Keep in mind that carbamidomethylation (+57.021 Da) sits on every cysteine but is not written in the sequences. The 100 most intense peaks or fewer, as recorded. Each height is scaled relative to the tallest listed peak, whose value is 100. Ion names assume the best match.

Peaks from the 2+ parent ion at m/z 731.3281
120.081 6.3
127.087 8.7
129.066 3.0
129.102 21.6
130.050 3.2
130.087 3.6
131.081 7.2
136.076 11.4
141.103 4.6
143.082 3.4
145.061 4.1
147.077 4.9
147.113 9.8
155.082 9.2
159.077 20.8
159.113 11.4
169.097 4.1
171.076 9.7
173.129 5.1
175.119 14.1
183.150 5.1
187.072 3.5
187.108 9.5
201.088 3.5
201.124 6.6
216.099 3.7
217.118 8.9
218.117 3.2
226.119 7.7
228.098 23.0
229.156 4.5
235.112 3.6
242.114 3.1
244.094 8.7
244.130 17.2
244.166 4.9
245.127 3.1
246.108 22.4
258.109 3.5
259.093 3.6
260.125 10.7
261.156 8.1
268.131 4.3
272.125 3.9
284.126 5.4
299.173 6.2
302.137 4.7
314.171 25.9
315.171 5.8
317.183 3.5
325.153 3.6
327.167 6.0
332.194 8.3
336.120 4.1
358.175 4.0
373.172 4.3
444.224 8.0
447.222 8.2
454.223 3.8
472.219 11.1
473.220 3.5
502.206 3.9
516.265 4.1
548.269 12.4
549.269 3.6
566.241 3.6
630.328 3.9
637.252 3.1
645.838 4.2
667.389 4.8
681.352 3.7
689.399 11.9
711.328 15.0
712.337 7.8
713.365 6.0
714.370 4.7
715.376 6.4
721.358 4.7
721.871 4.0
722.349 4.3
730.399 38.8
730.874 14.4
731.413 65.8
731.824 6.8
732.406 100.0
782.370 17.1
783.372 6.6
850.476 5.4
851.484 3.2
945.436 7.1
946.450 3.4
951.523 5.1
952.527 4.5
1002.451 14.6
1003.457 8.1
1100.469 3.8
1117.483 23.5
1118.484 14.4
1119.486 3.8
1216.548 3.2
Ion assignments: y1-H2O at 129.102 | y1-NH3 at 130.087 | a2 at 131.081 | imm. Y at 136.076 | y1 at 147.113 | b2 at 159.077 | a3 at 218.117 | b3-H2O at 228.098 | y2-NH3 at 244.130 | b3 at 246.108 | y2 at 261.156 | internal-VDG at 272.125 | internal-SVD-H2O at 284.126 | internal-SVD at 302.137 | y3-NH3 at 315.171 | b4-H2O at 327.167 | y3 at 332.194 | internal-DGY at 336.120 | y4 at 447.222 | y5 at 548.269 | y5+i at 549.269 | y6 at 711.328 | y6+i at 712.337 | y7 at 782.370 | y7+i at 783.372 | y8 at 945.436 | y9 at 1002.451 | y9+i at 1003.457 | y10-NH3 at 1100.469 | y10 at 1117.483 | y10+i at 1118.484 | y10+2i at 1119.486 | y11 at 1216.548
Suggested sequence: TGSVDGYAYTDANK [99%]
Formula: C62H92N16O25 | Mass error: -0.2 ppm | Share of listed intensity explained: 36% | Backbone bonds with an ion: 12 of 13 | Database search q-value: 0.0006 | Measured neutral mass: 1460.642 Da | Residues the ladder does not order: T1-G2

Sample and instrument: organism=Sporothrix sp. Digestion protease: trypsin. MS instrument: Orbitrap Exploris 480 | fragmentation: HCD.